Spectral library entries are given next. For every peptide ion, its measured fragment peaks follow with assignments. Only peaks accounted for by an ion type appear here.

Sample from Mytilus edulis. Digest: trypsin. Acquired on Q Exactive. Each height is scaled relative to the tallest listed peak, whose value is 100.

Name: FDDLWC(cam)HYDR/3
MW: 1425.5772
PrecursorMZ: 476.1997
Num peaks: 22
110.071 5 imm(H)
120.080 100 imm(F)
136.075 4 imm(Y)
159.091 27 imm(W)
175.118 17 y1+
203.065 2 internal DD-CO
231.060 4 internal DD
235.107 6 a2+
263.102 3 b2+
290.145 3 y2+
295.635 2 y4++
298.095 4 internal C(cam)H
344.144 3 internal DDL
375.651 2 y5++
378.130 3 b3+
453.207 9 y3+
460.176 5 y6-NH3++
468.690 4 y6++
590.266 16 y4+
733.268 3 y5-NH3+
750.295 25 y5+
936.373 15 y6+
Confidence: 99%

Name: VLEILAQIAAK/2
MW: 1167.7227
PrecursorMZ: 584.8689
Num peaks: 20
84.045 14 imm(E-H2O)
84.081 15 imm(K-NH3)
86.097 100 imm(L/I)
101.071 9 imm(Q)
102.055 7 imm(E)
129.102 18 y1-H2O+
130.086 8 y1-NH3+
147.113 17 y1+
185.165 47 a2+
213.160 28 b2+
215.138 14 internal LE-CO
243.134 12 internal LE
289.187 4 y3+
313.187 11 internal LAQ
342.201 11 b3+
356.219 7 internal LEI
601.370 17 y6+
714.453 19 y7+
827.532 9 y8+
956.578 17 y9+
Confidence: 99%

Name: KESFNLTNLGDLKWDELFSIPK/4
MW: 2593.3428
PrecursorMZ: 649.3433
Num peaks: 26
200.139 10 internal NL-CO
215.138 6 internal LT
226.153 19 y2-H2O+
228.133 6 internal NL
229.117 5 internal DL
242.186 5 internal LK
244.165 100 y2+
258.145 6 b2+
286.139 8 internal LGD
402.206 6 b7-NH3++
444.276 8 y4+
492.242 7 b4+
589.264 32 b5-NH3+
591.351 11 y5+
606.291 38 b5+
631.837 9 y10++
688.377 6 y11++
702.348 6 b6-NH3+
719.368 26 b6+
774.406 22 y13++
802.415 11 b7-H2O+
820.422 6 b7+
833.481 8 y7+
917.439 5 b8-NH3+
934.453 23 b8+
1134.588 43 y9+
Confidence: 99%

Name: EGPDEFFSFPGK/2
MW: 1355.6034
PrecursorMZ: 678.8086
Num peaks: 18
102.055 16 a1+
120.081 100 imm(F)
127.086 7 internal GP-CO
129.102 30 y1-H2O+
130.086 8 y1-NH3+
147.112 24 y1+
155.081 8 internal GP
204.133 24 y2+
213.086 21 internal PD
266.112 15 b3-H2O+
301.187 97 y3+
342.128 23 internal PDE
381.140 16 b4-H2O+
448.253 6 y4+
535.285 15 y5+
682.352 16 y6+
829.420 14 y7+
958.458 6 y8+
Confidence: 99%

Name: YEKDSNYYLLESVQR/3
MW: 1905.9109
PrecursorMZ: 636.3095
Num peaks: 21
136.075 79 imm(Y)
175.118 17 y1+
199.179 10 internal LL-CO
227.174 7 internal LL
265.116 7 a2+
286.149 13 y2-NH3+
303.176 9 y2+
402.243 8 y3+
489.276 59 y4+
518.222 7 b4-H2O+
536.233 6 b4+
600.305 11 y5-H2O+
618.317 88 y5+
731.401 100 y6+
737.303 15 b6+
844.485 63 y7+
883.338 9 b7-NH3+
900.370 32 b7+
1007.545 15 y8+
1063.429 16 b8+
1176.510 7 b9+
Confidence: 99%

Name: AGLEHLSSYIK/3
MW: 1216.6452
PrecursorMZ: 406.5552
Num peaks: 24
86.096 100 imm(L/I)
101.071 11 a2+
102.055 6 imm(E)
110.071 33 imm(H)
129.066 8 b2+
129.102 31 y1-H2O+
130.086 28 y1-NH3+
136.075 21 imm(Y)
143.117 20 internal GL-CO
147.112 43 y1+
171.112 8 internal GL
201.122 6 internal LS
249.097 8 internal EH-H2O
251.149 4 internal HL
260.196 14 y2+
267.108 7 internal EH
338.131 4 internal SSY
380.192 8 internal LEH
424.234 16 y7++
437.213 6 internal GLEH
573.812 8 y10++
597.323 15 y5+
710.406 17 y6+
847.459 10 y7+
Confidence: 99%